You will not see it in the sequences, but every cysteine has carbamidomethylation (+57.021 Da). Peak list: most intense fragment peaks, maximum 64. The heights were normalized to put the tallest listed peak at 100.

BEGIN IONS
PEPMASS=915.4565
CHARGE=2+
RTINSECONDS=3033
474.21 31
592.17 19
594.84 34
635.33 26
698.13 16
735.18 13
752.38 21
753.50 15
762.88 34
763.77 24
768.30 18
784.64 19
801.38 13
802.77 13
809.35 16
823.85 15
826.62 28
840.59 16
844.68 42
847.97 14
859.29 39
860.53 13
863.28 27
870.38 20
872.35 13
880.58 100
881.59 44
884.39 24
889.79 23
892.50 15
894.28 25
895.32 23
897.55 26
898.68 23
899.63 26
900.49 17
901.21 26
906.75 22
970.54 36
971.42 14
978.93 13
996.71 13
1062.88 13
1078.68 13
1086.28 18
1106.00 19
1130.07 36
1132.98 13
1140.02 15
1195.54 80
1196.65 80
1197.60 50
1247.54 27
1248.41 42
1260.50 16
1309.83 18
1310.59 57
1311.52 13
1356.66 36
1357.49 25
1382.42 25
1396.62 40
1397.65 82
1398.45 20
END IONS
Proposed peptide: AAYKSNPQAFYDALDR
Match confidence: very strong
Elemental formula: C82H120N22O26 | Theoretical neutral mass: 1828.8744 Da | Bonds covered: 7 of 15 | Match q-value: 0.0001
What each peak is: y4 (474.21) | y6 (752.38) | y8 (970.54) | y10 (1195.54) | y12 (1396.62) | y13²⁺ (762.88) | y14²⁺ (844.68) | b6 (635.33) | b10 (1078.68) | b12 (1356.66) | precursor-H2O²⁺ (906.75) | y8+i (971.42) | b12+i (1357.49)

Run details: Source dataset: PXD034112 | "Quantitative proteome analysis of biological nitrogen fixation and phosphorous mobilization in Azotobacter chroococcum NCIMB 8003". Experimental condition: organism: Azotobacter chroococcum; strain: NCIMB 8003; material: cells. The proteins were cleaved with trypsin. Acquired on Orbitrap Fusion with CID. Fragment masses are of low resolution, good to about 0.5 m/z.